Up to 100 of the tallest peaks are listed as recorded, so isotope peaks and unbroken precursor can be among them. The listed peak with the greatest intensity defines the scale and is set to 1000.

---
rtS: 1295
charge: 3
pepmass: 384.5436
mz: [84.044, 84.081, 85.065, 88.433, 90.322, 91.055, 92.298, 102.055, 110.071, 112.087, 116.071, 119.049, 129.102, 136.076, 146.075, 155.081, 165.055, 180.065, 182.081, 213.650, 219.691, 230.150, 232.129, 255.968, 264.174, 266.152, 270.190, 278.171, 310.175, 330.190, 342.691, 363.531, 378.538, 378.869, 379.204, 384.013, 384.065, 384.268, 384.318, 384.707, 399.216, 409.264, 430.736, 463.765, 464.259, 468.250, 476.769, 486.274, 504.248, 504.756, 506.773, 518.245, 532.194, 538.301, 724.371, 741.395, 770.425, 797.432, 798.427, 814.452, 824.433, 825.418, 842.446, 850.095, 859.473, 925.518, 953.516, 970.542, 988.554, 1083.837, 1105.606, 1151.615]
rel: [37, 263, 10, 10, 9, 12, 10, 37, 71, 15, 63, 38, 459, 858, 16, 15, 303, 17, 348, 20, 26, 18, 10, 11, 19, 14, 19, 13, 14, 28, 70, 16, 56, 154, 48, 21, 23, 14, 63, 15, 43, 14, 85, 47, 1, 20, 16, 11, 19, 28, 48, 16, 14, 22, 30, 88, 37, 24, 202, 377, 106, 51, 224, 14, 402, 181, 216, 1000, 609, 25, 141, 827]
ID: RLREEGTKY (0.99)
PTMs: none | Formula: C49H82N16O16 | Precursor error: -0.4 ppm | Matched intensity: 61% | Cleavages seen: 7 of 8 | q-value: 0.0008 | Precursor neutral mass: 1150.609 Da
What each peak is:
ion	m/z
Imm-E-18	84.044
Imm-K-17	84.081
Imm-E	102.055
Imm-R-17	112.087
Imm-Y	136.076
y1	182.081
b3^2	213.650
int. TK	230.150
b2	270.190
b4^2	278.171
y2	310.175
b5^2	342.691
parent-18^3	378.538
parent-17^3	378.869
parent-17^3+i	379.204
b3-17	409.264
y4	468.250
b8-18^2	476.769
b4-17	538.301
b6-17	724.371
b6	741.395
a7	814.452
b7-18	824.433
b7-17	825.418
b7	842.446
b8-17	953.516
b8	970.542
parent	1151.615

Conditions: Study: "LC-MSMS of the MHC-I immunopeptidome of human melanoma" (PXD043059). The material is from Homo sapiens. Conditions of this sample: extract: MHC class I immunoprecipitated peptides. Enzyme field: none; sample not digested. The experiment used orbitrap as its mass spectrometer.